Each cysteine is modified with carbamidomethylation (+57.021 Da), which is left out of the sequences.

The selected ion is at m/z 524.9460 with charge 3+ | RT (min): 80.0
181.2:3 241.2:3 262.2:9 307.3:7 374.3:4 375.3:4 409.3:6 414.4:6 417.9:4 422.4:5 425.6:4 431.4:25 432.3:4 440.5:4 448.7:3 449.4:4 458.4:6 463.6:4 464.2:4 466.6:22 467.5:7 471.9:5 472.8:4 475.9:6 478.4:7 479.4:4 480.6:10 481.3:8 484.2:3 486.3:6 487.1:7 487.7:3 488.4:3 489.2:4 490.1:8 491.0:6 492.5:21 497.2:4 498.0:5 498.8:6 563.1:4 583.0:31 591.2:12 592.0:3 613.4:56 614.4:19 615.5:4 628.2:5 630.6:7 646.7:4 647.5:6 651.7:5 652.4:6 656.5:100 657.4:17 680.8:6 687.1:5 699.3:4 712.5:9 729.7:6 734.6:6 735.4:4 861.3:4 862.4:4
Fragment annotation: 262.2 b2+, 409.3 b3+, 431.4 b7++, 480.6 b8++, 583.0 y11++, 613.4 y6+, 614.4 y6+ iso1, 656.5 y12++, 712.5 y7+, 861.3 b7+
Proposed sequence: NM[Oxidation]FLTTHVPALANK [very strong, 99%]
Modifications: oxidation on M2 | Theoretical neutral mass: 1571.8130 Da | Mass error: +2.0 ppm | Intensity explained: 46% | Bonds covered: 4 of 13 | Precursor neutral mass: 1571.816 Da | Residues whose order the peaks leave open: N1-M2, L4-H7, P9-K14

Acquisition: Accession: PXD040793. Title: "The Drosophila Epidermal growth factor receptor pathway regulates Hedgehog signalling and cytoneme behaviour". Sampled organism(s): Drosophila melanogaster. Sample conditions: material: whole larvae; genotype: act-Gal4, Gal80ts > UAS-Ihog-RFP; treatment: RFP-Trap pull-down of Ihog-RFP; time: 18 h transgene expression; extract: RFP-Trap immunoprecipitate. Digestion of the proteins employed trypsin. MS/MS on LTQ Orbitrap Velos, fragmentation by CID. Fragment m/z values are accurate only to about 0.5.